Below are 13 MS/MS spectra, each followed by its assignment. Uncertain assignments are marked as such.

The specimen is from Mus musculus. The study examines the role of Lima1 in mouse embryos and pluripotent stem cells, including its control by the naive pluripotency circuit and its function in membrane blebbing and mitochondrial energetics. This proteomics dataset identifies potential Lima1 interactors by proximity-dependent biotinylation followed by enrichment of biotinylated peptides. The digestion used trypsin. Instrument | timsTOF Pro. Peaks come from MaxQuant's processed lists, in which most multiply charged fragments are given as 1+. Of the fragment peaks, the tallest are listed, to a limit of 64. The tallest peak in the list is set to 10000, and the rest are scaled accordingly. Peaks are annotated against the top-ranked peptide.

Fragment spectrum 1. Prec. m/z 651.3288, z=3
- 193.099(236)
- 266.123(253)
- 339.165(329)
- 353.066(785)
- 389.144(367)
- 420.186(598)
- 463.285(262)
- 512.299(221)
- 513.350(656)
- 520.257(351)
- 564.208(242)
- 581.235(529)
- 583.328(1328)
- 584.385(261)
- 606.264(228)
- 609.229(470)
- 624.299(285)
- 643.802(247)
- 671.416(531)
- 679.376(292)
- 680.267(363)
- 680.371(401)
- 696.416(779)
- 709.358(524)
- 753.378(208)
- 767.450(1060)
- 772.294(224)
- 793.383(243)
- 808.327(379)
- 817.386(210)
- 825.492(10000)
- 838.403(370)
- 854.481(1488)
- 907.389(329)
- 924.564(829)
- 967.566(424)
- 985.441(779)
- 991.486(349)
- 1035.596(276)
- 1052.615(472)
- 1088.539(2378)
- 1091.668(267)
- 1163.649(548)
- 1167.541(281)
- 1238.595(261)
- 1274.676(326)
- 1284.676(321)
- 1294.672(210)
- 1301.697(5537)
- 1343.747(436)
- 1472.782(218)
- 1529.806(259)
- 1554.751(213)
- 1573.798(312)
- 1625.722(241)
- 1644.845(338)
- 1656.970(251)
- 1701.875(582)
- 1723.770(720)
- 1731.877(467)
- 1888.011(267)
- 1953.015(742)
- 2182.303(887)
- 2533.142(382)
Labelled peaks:
y4 512.299
y5 +A 583.328
y6 +L 696.416
y7 +A 767.450
y8 +S 854.481
y9 +L 967.566
y14 1573.798
b3 +GAH 266.123
b7 709.358
b8 +E 838.403
b9 +M[+15.9949] 985.441
y6-NH3 679.376
b11-H2O 1167.541
b12-H2O 1238.595
Candidate sequences:
  GAHLTTQEM[+15.9949]LSALASHIR 90%
Calculated monoisotopic mass: 1950.9945 Da

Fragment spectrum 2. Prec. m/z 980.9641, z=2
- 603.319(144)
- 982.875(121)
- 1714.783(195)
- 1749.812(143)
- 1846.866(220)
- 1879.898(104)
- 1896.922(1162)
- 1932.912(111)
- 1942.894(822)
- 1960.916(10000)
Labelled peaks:
y13 1714.783
Candidate sequences:
  FVATM[+15.9949]YHYLQFAYYK 60%

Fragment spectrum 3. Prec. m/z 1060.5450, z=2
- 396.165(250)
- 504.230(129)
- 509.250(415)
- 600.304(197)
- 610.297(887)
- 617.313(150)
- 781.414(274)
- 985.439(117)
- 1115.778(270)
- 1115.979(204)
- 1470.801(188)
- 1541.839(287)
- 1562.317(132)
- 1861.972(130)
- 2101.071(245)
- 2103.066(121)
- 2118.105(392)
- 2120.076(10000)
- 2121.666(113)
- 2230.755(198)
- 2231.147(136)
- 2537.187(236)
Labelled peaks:
y7 781.414
y16 1861.972
b3 +[-17.0265]-QFH 396.165
b4 +I 509.250
b5 +T 610.297
b8 +PYD 985.439
precursor 2120.076
Candidate sequences:
  [-17.0265]-QFHITPYDIQIGYSVLSR 90%
Calculated monoisotopic mass: 2119.0738 Da

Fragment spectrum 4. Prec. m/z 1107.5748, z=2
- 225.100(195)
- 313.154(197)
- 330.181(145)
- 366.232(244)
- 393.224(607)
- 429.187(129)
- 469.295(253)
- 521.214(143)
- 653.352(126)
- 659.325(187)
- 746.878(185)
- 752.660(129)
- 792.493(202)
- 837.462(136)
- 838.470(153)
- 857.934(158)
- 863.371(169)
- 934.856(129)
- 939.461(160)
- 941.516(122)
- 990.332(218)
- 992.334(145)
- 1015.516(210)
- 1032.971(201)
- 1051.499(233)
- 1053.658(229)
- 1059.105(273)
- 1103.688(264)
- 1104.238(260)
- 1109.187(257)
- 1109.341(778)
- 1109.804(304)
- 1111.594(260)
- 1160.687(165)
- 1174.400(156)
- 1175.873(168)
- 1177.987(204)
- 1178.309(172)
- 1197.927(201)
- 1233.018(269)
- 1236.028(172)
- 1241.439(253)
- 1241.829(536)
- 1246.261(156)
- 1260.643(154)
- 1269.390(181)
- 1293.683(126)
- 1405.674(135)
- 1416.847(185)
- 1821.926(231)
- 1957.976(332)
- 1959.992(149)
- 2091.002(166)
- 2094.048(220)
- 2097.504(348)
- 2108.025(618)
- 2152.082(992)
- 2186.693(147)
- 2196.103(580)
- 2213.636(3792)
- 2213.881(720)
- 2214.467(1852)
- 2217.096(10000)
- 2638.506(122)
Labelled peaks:
y6 659.325
y16 1821.926
y18++ +AH 1015.516
b4 393.224
b6 +PY 653.352
b9 +SQA 939.461
b12 +LIQ 1293.683
Candidate sequences:
  AIAHPYSQALIQYVC[+57.0215]GLGPR 90%
Calculated monoisotopic mass: 2213.1415 Da

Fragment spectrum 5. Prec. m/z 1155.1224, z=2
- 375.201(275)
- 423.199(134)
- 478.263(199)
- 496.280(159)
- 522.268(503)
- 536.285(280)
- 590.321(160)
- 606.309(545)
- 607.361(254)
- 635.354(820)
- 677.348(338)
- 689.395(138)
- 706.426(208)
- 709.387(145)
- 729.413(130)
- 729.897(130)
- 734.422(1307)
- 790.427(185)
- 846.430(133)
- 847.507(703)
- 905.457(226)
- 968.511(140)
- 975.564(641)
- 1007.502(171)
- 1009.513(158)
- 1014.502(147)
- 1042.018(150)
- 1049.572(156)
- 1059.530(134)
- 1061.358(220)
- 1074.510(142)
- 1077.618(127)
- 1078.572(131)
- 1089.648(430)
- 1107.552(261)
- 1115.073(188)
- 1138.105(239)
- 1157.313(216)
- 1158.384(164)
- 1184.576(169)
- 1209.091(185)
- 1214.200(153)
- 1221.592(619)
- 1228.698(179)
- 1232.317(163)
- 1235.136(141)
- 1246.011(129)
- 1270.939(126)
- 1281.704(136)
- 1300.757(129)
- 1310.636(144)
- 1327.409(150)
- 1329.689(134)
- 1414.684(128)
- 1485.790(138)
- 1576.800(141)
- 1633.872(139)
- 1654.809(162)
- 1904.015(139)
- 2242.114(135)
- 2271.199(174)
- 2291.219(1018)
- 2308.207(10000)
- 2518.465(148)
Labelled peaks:
y6 606.309
y7 +A 677.348
y8 +L 790.427
y9 +D 905.457
y11 +TT 1107.552
y12 +N 1221.592
b3 +VFQ 375.201
b4 +F 522.268
b5 +L 635.354
b6 +V 734.422
b7 +L 847.507
b8 +Q 975.564
a5 607.361
a6 706.426
internal FQF 423.199
internal FQFL 536.285
Candidate sequences:
  VFQFLVLQLNTTDLASSEGVK 99%
Calculated monoisotopic mass: 2308.2315 Da

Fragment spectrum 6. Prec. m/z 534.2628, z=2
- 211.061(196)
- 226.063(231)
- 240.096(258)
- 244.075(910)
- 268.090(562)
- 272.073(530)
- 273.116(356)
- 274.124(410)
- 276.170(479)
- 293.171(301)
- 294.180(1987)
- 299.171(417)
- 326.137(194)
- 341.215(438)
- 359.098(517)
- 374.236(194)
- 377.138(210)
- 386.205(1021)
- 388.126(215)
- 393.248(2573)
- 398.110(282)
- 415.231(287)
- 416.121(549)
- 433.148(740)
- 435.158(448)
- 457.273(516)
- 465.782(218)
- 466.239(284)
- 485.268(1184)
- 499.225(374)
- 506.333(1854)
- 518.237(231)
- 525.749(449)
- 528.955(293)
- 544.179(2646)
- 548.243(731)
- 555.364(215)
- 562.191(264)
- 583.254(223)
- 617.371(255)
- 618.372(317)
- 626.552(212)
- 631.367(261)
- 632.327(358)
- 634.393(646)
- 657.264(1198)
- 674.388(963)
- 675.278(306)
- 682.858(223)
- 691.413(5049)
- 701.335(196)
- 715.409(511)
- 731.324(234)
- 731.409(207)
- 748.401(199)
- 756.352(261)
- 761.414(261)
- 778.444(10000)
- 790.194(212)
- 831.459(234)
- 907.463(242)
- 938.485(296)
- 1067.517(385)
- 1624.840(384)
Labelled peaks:
y2 +FK 294.180
y3 +V 393.248
y4 +L 506.333
y5 +Q 634.393
y6 +G 691.413
y7 +S 778.444
y8 +C[+57.0215] 938.485
b5 562.191
b6 +L 675.278
y2-H2O 276.170
y5-NH3 617.371
y6-NH3 674.388
y7-NH3 761.414
b2-H2O 272.073
b3-H2O 359.098
b4-H2O 416.121
b5-H2O 544.179
b6-H2O 657.264
precursor-NH3++ 525.749
precursor 1067.517
internal GQL 299.171
internal QLV 341.215
internal SGQL 386.205
internal C[+57.0215]SGQ 433.148
Candidate sequences:
  EC[+57.0215]SGQLVFK 99%
Calculated monoisotopic mass: 1066.5117 Da

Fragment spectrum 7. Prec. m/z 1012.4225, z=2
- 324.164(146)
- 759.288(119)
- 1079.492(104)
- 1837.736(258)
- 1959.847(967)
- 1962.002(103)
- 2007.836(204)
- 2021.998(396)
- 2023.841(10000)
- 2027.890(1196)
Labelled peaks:
y5 759.288
y14 1837.736
b3 +SVH 324.164
b9 1079.492
precursor 2023.841
Candidate sequences:
  SVHGFQM[+15.9949]LYADC[+57.0215]YM[+15.9949]NR 90%
Calculated monoisotopic mass: 2022.8386 Da

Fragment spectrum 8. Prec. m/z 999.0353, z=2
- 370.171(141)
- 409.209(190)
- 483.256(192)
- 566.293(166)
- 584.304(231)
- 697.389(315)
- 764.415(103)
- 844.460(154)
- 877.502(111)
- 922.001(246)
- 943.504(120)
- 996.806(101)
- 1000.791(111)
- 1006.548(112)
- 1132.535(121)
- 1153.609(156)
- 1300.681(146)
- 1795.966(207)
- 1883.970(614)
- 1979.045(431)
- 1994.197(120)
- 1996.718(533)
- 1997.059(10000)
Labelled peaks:
y3 +DFK 409.209
y6 +ELL 764.415
y7 +I 877.502
y8 +E 1006.548
y9 +F 1153.609
y10 +F 1300.681
y16 1883.970
b5 483.256
b6 +T 584.304
b7 +L 697.389
b8 +F 844.460
b6-H2O 566.293
precursor 1997.059
Candidate sequences:
  IPSNATLFFEIELLDFK 99%
Calculated monoisotopic mass: 1996.0557 Da

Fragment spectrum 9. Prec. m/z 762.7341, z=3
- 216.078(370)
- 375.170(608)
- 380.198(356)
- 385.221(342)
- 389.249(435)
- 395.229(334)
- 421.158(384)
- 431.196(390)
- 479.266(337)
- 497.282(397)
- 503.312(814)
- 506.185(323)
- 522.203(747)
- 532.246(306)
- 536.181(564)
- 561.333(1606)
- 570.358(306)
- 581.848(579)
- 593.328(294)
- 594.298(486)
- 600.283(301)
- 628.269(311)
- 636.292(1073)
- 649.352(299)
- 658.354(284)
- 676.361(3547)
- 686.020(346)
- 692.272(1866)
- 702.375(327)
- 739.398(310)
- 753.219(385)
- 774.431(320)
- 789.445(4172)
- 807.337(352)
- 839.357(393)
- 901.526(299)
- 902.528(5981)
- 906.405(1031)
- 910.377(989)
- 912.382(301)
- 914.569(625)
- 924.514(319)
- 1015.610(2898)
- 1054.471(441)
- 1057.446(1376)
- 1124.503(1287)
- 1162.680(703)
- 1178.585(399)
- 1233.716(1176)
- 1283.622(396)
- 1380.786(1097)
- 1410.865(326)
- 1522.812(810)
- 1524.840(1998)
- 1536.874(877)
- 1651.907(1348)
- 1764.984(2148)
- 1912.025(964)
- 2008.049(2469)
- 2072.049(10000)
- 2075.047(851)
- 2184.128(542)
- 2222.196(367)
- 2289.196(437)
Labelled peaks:
y3 +NKK 389.249
y5 +TA 561.333
y6 +D 676.361
y7 +L 789.445
y7++ 395.229
y8 +L 902.528
y9 +I 1015.610
y10 +F 1162.680
y10++ 581.848
y11 +A 1233.716
y12 +F 1380.786
y14 +GV 1536.874
y15 +D 1651.907
y16 +L 1764.984
y17 +M[+15.9949] 1912.025
y18 +C[+57.0215] 2072.049
b3 +TIC[+57.0215] 375.170
b4 +M[+15.9949] 522.203
b7 +LDG 807.337
b8 +V 906.405
b10 +FA 1124.503
y6-H2O 658.354
y18-CH4SO 2008.049
internal IC[+57.0215]M[+15.9949] 421.158
internal FAFI 479.266
internal C[+57.0215]M[+15.9949]LD 536.181
Candidate sequences:
  TIC[+57.0215]M[+15.9949]LDGVFAFILLDTANKK 99%
Calculated monoisotopic mass: 2285.1800 Da

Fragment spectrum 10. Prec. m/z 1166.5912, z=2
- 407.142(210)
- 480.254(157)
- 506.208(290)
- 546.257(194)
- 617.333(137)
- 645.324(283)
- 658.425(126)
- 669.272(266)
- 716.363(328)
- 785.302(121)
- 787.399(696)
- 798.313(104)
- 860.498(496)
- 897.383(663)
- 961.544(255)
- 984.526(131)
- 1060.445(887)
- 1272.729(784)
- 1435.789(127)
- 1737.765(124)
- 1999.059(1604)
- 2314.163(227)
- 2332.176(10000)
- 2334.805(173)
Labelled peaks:
y4 480.254
y8 860.498
y9 +T 961.544
y12 +PTL 1272.729
y13 +Y 1435.789
b3 +VC[+57.0215]M[+15.9949] 407.142
b4 +V 506.208
b5 +Y 669.272
b7 +DL 897.383
b8 +Y 1060.445
precursor 2332.176
Candidate sequences:
  VC[+57.0215]M[+15.9949]VYDLYPTLTPLAVAYAR 90%
Calculated monoisotopic mass: 2331.1643 Da

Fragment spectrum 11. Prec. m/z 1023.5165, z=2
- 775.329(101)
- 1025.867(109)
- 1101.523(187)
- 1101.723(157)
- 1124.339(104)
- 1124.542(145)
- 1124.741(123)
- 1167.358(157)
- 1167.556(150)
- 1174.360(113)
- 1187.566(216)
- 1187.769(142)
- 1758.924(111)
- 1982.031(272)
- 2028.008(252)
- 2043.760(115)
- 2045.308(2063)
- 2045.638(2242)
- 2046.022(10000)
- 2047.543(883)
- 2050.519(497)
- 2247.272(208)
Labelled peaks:
y16 1758.924
b8 775.329
precursor 2046.022
Candidate sequences:
  TGEM[+15.9949]SGPVFTDSGIHIILR 60%

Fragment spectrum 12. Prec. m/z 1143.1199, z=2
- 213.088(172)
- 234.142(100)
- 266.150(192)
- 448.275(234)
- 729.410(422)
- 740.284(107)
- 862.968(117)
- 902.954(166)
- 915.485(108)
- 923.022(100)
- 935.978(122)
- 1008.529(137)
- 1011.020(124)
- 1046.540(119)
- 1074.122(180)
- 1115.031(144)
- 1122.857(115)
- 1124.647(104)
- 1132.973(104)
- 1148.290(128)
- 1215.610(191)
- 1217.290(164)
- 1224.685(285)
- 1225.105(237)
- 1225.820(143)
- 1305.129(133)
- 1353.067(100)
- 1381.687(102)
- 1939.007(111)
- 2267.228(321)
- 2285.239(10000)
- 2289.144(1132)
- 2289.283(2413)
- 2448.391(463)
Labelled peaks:
y2 +SK 234.142
y4 +TI 448.275
b6 729.410
b17 1939.007
precursor 2285.239
Candidate sequences:
  LHAFFIPLHAEDSVFLTISK 60%

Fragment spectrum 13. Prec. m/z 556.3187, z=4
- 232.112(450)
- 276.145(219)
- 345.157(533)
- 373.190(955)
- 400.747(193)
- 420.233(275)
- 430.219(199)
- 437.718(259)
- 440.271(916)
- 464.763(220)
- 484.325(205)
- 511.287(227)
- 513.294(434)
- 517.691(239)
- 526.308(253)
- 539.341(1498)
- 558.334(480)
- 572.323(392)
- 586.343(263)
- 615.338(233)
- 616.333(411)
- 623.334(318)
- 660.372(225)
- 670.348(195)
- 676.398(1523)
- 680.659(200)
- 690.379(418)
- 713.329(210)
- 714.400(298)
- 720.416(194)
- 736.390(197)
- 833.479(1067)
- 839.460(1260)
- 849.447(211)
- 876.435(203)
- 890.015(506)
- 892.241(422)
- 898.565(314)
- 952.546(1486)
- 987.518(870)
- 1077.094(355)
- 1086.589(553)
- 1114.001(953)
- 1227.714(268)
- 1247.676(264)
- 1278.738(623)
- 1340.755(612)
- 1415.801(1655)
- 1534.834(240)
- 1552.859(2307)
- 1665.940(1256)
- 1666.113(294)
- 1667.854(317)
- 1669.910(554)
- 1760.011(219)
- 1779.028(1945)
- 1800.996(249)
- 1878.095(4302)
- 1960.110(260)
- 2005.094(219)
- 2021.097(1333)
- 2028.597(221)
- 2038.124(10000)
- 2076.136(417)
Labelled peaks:
y3 +HKR 440.271
y4 +V 539.341
y5 +H 676.398
y6 +Y 839.460
y6++ 420.233
y7 +L 952.546
y8++ +V 526.308
y10 +NL 1278.738
y11 +H 1415.801
y12 +H 1552.859
y13 +I 1665.940
y13++ 833.479
y14 +L 1779.028
y14++ 890.015
y15 +V 1878.095
y16 +C[+57.0215] 2038.124
b3 +ALC[+57.0215] 345.157
y16-NH3 2021.097
internal LC[+57.0215]V 373.190
Candidate sequences:
  ALC[+57.0215]VLIHHNLVLYHVHKR 99%
Calculated monoisotopic mass: 2221.2419 Da